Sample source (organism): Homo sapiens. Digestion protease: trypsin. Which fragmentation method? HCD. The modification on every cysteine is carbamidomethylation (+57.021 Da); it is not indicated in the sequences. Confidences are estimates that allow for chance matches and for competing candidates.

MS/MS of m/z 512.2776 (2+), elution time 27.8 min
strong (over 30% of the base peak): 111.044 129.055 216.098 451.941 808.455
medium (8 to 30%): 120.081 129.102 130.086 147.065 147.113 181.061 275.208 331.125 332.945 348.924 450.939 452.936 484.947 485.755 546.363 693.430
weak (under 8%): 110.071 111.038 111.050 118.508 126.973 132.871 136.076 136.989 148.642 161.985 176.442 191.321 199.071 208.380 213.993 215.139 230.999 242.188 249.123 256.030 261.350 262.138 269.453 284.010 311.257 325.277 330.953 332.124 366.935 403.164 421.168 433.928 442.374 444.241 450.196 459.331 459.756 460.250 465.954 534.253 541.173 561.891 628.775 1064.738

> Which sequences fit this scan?
  SQN(deam)FSALKK, almost certain

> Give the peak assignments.
* 120.081 = F immonium
* 129.102 = y1-18
* 130.086 = y1-17
* 147.113 = y1
* 199.071 = b2-17
* 216.098 = b2
* 242.188 = LK internal
* 275.208 = y2
* 331.125 = b3
* 459.331 = y4
* 459.756 = y8-18(2+)
* 460.250 = y8-17(2+)
* 546.363 = y5
* 693.430 = y6
* 808.455 = y7

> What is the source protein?
Carboxypeptidase M (CPM, P14384), residues 382 to 390.

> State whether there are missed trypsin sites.
1: after K8.